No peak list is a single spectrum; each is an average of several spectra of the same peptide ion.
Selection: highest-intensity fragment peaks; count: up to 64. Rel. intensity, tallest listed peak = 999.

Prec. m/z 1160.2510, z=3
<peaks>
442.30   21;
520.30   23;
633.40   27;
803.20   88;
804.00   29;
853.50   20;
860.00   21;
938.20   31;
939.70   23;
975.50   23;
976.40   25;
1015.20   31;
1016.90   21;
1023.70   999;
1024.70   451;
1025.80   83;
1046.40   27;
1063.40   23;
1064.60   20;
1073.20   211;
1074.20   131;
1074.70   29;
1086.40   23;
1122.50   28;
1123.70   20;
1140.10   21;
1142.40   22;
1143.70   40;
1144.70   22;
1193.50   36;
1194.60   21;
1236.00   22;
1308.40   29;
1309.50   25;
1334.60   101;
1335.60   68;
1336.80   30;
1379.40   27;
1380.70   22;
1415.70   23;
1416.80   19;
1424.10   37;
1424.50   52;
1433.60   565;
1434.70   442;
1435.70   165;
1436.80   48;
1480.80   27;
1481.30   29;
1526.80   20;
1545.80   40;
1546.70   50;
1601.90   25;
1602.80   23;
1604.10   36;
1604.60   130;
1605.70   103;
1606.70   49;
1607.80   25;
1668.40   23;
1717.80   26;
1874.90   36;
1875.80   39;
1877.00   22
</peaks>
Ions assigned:
m/z 520.30: y4
m/z 633.40: y5 +L
m/z 975.50: y8 +NEV
m/z 1046.40: y9 +A
m/z 1193.50: y10 +F
m/z 1308.40: y11 +D
m/z 1604.60: y14 +PQA
m/z 803.20: y14^2
m/z 1717.80: y15 +L
m/z 1023.70: y18^2 +PAC[Carbamidomethyl]
m/z 1073.20: y19^2 +V
m/z 1334.60: b11
m/z 1433.60: b12 +V
m/z 1601.90: b14 +PA
m/z 1874.90: b16 +C[Carbamidomethyl]L
m/z 1143.70: b20^2
m/z 1415.70: b12-H2O
m/z 1194.60: y10 M+1
m/z 1335.60: b11 M+1
m/z 1416.80: b12-H2O M+1
m/z 1434.70: b12 M+1
m/z 1605.70: y14 M+1
m/z 1875.80: b16 M+1
Peptide: LKEPIQFSEYVVPAC[Carbamidomethyl]LPQADFANEVLMNQK (0.99)
Modified residues: carbamidomethylation on C15
Calculated monoisotopic mass: 3477.7312 Da
Matched intensity: 62%
Source protein: Coagulation factor X (F10, P25155)
Taxon: Gallus gallus

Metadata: organism=Gallus gallus. Fragmentation = CID. Expect fragment mass errors of up to 0.5 m/z.